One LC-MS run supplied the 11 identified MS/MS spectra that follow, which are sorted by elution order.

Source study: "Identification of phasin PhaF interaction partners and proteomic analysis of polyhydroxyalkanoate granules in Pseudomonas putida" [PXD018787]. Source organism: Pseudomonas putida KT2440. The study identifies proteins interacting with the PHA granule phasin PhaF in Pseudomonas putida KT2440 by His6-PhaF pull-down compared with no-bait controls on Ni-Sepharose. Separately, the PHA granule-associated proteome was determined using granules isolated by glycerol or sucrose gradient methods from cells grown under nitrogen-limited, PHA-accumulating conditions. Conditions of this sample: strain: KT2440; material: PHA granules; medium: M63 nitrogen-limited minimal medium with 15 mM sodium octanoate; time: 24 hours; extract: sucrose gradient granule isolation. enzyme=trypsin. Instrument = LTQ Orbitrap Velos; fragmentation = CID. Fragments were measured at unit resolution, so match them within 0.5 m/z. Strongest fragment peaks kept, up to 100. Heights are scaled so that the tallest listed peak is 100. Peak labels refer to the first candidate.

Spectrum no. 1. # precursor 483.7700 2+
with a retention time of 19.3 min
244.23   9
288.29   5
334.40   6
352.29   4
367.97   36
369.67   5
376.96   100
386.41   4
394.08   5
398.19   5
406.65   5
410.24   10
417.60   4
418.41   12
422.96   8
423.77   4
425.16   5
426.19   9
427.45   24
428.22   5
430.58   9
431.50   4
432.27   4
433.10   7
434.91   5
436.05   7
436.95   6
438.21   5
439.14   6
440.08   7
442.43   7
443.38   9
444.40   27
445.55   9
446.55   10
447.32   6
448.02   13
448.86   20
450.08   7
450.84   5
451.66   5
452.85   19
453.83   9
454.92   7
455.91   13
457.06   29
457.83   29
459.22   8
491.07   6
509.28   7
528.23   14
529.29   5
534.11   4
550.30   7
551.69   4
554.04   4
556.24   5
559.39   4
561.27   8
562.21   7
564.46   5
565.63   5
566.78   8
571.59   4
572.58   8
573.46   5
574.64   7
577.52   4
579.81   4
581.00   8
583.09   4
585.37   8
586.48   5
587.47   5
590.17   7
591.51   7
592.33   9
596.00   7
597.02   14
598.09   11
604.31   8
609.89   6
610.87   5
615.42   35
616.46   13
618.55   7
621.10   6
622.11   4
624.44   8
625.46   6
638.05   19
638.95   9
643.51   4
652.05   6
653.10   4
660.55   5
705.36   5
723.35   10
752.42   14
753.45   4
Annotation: y7^2 376.96; y7-H2O^2 367.97; y6 615.42; y8^2 427.45; y7 752.42; y5 528.23; y6 M+1 616.46; b7 723.35; y2 244.23; b6-H2O 592.33; b4 439.14; y5 M+1 529.29; b7-H2O 705.36; y7 M+1 753.45; b3 352.29
Top candidate: LTHSGNLPK
Match probability: 0.99
Calculated monoisotopic mass: 965.5294 Da; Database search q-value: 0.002

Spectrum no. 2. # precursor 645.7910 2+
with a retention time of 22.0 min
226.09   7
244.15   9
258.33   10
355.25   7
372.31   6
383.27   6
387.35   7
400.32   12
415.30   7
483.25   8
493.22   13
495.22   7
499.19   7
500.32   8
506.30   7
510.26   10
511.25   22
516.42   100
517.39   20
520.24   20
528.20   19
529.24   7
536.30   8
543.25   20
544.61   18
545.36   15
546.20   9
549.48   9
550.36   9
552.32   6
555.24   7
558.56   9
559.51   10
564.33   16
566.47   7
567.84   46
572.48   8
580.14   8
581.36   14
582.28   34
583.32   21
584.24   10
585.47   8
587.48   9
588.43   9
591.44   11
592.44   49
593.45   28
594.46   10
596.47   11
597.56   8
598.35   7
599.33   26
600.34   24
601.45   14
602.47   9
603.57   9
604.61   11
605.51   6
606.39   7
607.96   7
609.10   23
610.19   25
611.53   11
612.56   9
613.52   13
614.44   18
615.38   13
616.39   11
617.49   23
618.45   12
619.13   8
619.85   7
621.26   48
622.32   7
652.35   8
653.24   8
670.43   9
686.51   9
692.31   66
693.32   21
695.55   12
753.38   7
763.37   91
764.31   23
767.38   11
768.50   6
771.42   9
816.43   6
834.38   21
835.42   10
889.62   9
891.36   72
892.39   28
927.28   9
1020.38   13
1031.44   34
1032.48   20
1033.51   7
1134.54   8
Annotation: y7 763.37; y9 891.36; y6 692.31; y5 621.26; y11^2 567.84; b7-NH3 582.28; y9 M+1 892.39; b7 599.33; y12^2 617.49; y7 M+1 764.31; b6-NH3 511.25; y8 834.38; y6 M+1 693.32; y4 520.24; b6 528.20; b7-H2O 581.36; y10 1020.38; b4 400.32; b6-H2O 510.26; y8 M+1 835.42; b8 670.43; b9 771.42; y11 1134.54; b8-H2O 652.35; a6 500.32; b6 M+1 529.24; b9-H2O 753.38; y5 M+1 622.32; a4 372.31; b4-NH3 383.27; y8-H2O 816.43
Top candidate: GVNEGAAATDEEK
Match probability: 0.99
Calculated monoisotopic mass: 1289.5735 Da; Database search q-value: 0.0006

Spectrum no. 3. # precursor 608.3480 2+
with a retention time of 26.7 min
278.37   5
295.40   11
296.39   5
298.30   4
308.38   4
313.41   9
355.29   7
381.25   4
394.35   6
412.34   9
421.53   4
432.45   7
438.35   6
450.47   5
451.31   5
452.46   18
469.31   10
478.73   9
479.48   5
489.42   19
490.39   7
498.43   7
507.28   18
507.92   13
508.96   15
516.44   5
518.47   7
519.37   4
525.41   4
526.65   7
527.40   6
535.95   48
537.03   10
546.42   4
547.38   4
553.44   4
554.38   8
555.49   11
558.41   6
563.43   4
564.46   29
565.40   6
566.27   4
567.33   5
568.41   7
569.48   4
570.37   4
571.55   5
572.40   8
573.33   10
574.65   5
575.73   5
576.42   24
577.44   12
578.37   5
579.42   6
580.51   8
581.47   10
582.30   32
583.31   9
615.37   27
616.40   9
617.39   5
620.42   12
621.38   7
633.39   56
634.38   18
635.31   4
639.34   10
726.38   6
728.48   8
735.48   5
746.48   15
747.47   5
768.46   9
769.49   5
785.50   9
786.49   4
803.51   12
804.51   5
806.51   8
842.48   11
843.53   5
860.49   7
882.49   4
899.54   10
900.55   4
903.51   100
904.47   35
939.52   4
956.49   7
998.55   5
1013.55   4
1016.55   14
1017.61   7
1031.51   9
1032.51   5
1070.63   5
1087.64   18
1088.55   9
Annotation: y9 903.51; y9 M+1 904.47; y11 1087.64; y9^2 452.46; y10^2 508.96; y10 1016.55; y6 620.42; b3-H2O 295.40; b3 313.41; y11 M+1 1088.55; y8 806.51; y10 M+1 1017.61; y4 432.45; b6-NH3 579.42; y7 735.48; y11-NH3 1070.63
Top candidate: KALPADTSITAK
Match probability: 0.99
Calculated monoisotopic mass: 1214.6871 Da; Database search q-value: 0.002

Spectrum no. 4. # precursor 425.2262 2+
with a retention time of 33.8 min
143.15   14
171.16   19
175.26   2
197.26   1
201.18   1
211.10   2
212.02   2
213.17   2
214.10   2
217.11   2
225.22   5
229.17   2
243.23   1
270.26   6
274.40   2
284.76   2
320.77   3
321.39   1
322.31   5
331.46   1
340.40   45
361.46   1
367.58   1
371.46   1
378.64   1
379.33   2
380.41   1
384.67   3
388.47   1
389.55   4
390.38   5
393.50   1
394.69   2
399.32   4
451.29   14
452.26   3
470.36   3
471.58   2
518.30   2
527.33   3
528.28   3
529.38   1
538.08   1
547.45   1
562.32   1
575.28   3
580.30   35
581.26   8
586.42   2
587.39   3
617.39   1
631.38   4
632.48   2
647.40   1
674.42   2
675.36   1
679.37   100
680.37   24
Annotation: y5 679.37; y5^2 340.40; y4 580.30; y5 M+1 680.37; b2 171.16; y3 451.29; a2 143.15; y4 M+1 581.26; b3 270.26; y2 322.31; b4 399.32; b5 528.28; y3 M+1 452.26; y1 175.26; b5 M+1 529.38
Top candidate: AVVEEFR
Match probability: 0.99
Calculated monoisotopic mass: 848.4392 Da; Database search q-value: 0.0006

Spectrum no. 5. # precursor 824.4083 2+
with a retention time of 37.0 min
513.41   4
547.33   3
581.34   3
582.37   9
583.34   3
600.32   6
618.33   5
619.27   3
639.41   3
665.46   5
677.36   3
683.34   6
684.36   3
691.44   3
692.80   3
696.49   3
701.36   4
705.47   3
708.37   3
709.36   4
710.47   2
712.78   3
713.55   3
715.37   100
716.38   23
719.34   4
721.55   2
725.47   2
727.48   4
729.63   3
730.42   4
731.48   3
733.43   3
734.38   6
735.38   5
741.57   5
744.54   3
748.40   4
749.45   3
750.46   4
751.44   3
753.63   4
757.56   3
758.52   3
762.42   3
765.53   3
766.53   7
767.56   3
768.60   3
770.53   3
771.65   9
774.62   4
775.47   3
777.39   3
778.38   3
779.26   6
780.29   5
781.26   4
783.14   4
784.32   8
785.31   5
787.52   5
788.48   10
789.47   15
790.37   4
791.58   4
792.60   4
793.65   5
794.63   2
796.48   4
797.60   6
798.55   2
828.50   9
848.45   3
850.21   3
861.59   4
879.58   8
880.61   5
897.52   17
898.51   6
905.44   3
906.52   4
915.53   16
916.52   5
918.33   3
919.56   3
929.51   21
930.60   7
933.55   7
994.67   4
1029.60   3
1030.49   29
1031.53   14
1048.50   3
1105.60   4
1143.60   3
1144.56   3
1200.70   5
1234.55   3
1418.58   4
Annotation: y6 715.37; y9 or b11 1030.49; y6 M+1 716.38; y8 929.51; b10-H2O 915.53; y7 828.50; b10 933.55; y8 M+1 930.60; y11 1200.70; b10-H2O M+1 916.52; b8 719.34; b8-H2O 701.36; y4 547.33; y10 1143.60; y10 M+1 1144.56
Top candidate: STGTTGLTTLPANEER
Match probability: 0.99
Calculated monoisotopic mass: 1646.8111 Da; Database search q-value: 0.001

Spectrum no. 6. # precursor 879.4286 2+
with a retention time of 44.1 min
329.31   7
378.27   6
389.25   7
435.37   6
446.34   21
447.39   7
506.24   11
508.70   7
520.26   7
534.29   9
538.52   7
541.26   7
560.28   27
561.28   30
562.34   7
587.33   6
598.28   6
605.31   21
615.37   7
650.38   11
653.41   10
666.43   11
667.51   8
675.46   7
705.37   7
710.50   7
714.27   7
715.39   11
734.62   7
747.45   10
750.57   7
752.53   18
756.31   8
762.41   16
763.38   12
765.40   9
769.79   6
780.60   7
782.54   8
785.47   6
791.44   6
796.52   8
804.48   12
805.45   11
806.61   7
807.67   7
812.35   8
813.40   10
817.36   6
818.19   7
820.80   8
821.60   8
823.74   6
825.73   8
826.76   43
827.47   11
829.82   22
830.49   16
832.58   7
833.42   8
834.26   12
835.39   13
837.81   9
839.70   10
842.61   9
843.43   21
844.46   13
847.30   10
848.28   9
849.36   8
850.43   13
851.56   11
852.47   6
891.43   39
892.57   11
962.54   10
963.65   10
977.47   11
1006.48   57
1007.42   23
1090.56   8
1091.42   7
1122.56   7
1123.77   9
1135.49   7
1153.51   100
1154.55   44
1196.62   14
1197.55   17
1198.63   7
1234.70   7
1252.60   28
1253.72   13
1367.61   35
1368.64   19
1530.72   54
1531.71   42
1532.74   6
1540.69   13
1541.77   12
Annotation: y10 1153.51; y9 1006.48; y13 1530.72; y10 M+1 1154.55; y13 M+1 1531.71; y8 891.43; y12 1367.61; y5 561.28; y11 1252.60; y9 M+1 1007.42; y14^2 829.82; b5 605.31; y8^2 446.34; y12 M+1 1368.64; b6 752.53; b10 1197.55; b13 1540.69; b7-NH3 850.43; y11 M+1 1253.72; b13 M+1 1541.77; y7 804.48; b4 506.24; y8 M+1 892.57; y5 M+1 562.34; y11-H2O 1234.70; y10-H2O 1135.49; b10 M+1 1198.63; b5-H2O 587.33
Top candidate: VKYDVFDSNETLEAK
Match probability: 0.99
Calculated monoisotopic mass: 1756.8519 Da; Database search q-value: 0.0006

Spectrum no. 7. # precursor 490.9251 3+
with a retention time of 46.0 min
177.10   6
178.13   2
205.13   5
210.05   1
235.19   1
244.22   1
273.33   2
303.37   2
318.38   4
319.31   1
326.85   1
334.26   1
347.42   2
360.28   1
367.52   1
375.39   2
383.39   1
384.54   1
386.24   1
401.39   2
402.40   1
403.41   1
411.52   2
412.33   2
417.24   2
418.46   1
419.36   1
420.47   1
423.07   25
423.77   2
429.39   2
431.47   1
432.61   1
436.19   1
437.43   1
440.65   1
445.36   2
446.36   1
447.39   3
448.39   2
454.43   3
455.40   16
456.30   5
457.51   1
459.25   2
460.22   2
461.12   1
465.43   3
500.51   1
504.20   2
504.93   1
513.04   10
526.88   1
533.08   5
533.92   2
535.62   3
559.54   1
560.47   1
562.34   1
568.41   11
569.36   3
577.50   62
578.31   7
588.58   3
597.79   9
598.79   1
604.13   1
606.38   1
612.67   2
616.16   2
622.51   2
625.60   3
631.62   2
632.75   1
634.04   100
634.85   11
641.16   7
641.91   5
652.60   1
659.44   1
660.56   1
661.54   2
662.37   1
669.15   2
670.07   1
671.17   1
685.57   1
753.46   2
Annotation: y11^2 634.04; y10^2 577.50; y11^3 423.07; y8^2 455.40; y10-H2O^2 568.41; y9^2 513.04; b2 205.13; b3 318.38; b4 447.39; y3 401.39
Top candidate: GFIEDSHANVLLR
Match probability: 0.99
Calculated monoisotopic mass: 1469.7627 Da; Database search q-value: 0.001

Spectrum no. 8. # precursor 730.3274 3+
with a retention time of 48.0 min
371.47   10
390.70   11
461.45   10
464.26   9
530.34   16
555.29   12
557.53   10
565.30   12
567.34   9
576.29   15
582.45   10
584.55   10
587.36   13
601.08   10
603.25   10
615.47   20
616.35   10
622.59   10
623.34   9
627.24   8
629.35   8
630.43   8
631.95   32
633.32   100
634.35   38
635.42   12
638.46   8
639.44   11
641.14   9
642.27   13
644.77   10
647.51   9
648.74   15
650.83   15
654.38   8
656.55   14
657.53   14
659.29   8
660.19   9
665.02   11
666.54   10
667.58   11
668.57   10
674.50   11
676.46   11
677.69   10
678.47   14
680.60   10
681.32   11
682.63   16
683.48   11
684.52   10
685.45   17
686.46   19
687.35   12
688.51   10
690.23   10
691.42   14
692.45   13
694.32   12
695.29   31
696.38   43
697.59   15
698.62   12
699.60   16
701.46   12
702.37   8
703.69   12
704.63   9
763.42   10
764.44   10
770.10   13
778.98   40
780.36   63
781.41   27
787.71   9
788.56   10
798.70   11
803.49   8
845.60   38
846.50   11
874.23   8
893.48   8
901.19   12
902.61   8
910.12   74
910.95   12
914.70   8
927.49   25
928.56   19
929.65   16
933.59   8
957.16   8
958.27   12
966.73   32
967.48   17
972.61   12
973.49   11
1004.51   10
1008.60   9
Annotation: y6 633.32; y15^2 910.12; y7 780.36; b12-H2O^2 696.38; b13^2 778.98; y6 M+1 634.35; y14^2 845.60; b11^2 631.95; y16^2 966.73; y7 M+1 781.41; y8 927.49; y5 576.29; b17^2 972.61; b9 1004.51; b10^2 567.34
Top candidate: GSIIEDC[Carbamidomethyl]TKEEFFGDQSAR
Match probability: 0.99
Calculated monoisotopic mass: 2187.9743 Da; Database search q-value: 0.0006

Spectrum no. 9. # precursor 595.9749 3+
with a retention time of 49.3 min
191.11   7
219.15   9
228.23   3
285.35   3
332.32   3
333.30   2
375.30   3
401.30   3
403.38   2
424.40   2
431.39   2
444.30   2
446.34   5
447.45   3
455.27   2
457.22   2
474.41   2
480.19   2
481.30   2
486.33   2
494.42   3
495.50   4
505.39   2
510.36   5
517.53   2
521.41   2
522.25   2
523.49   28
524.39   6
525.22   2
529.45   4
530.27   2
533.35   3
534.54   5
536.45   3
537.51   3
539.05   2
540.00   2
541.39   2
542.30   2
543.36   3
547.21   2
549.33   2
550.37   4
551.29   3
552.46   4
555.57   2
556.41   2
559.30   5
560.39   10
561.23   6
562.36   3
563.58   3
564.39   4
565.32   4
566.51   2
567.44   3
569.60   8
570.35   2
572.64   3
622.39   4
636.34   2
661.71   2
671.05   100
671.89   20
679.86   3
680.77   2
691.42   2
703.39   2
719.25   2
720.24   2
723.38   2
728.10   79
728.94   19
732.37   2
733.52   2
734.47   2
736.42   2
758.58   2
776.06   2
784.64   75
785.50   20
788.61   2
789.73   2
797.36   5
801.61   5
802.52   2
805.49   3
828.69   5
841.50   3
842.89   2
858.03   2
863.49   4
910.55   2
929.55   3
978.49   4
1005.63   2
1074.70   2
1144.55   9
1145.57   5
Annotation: y12^2 671.05; y13^2 728.10; y14^2 784.64; y14^3 523.49; b2 219.15; y10 1144.55; a2 191.11; b4 446.34; y7 797.36; y10 M+1 1145.57; b3 332.32; b5 543.36; y5 547.21; y8 910.55
Top candidate: AFINPVPHLSYVEGDK
Match probability: 0.99
Calculated monoisotopic mass: 1784.9097 Da; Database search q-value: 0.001

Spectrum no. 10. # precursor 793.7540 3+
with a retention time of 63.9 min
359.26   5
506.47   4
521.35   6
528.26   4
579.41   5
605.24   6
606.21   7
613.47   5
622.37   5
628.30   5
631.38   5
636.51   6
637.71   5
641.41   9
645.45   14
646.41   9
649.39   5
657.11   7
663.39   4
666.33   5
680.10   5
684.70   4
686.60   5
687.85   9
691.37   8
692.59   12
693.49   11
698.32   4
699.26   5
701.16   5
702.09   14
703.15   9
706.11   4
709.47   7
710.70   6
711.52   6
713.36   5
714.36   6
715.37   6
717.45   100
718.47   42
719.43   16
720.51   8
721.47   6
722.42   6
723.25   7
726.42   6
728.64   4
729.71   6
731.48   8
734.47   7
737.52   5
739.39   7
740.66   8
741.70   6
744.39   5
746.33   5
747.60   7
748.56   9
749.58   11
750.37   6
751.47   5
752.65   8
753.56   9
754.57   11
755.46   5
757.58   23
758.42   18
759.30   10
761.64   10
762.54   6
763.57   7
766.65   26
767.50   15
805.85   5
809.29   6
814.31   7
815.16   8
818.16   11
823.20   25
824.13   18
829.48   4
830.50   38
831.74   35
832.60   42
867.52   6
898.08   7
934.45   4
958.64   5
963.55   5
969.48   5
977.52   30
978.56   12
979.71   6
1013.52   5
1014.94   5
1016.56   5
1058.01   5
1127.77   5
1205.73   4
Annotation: y7 717.45; y7 M+1 718.47; y8 830.50; y9 977.52; b13-H2O^2 766.65; b14-H2O^2 823.20; b11^2 645.45; b12^2 702.09; y9 M+1 978.56; b6 754.57; b5 641.41; b7 867.52; y5 521.35; b6 M+1 755.46; y11 1205.73
Top candidate: LRQENLLGSYDLFLPVGDTTK
Match probability: 0.99
Calculated monoisotopic mass: 2378.2482 Da; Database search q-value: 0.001

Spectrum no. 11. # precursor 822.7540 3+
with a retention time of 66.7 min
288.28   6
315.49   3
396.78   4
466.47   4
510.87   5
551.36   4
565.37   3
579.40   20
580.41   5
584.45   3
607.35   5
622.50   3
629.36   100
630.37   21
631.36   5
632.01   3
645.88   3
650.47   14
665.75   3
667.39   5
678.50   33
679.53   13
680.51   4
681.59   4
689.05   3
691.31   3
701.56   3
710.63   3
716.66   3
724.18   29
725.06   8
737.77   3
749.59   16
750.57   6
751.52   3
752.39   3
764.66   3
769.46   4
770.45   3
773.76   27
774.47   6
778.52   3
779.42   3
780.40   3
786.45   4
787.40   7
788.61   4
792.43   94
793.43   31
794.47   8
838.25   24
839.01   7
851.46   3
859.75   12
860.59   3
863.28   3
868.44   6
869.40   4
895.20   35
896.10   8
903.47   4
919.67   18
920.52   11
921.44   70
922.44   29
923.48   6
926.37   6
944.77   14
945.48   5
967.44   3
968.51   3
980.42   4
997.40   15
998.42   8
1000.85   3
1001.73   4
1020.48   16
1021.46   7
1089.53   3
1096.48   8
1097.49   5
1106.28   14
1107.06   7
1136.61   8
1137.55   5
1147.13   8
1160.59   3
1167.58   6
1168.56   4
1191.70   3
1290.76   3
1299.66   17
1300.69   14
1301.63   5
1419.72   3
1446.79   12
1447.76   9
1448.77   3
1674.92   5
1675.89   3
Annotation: y5 629.36; y6 792.43; y7 921.44; y15^2 895.20; b7 678.50; y6 M+1 793.43; b14^2 724.18; y7 M+1 922.44; b15^2 or y12^2 773.76; b16^2 838.25; y5 M+1 630.37; b6 579.40; b17^2 919.67; b13 1299.66; b8 749.59; y8 1020.48; b13 M+1 1300.69; b13^2 or a7 650.47; y19^2 1106.28; y16^2 944.77; b7 M+1 679.53; y14^2 859.75; b14 1446.79; b14 M+1 1447.76; b12 1136.61; y8 M+1 1021.46; y9 1167.58; y2 288.28; b8 M+1 750.57; b16 1674.92; b6 M+1 580.41; b5 466.47; y9 M+1 1168.56; b16 M+1 1675.89
Top candidate: ALAPLIVAGNSEYFVEYPEDIR
Match probability: 0.99
Calculated monoisotopic mass: 2465.2478 Da; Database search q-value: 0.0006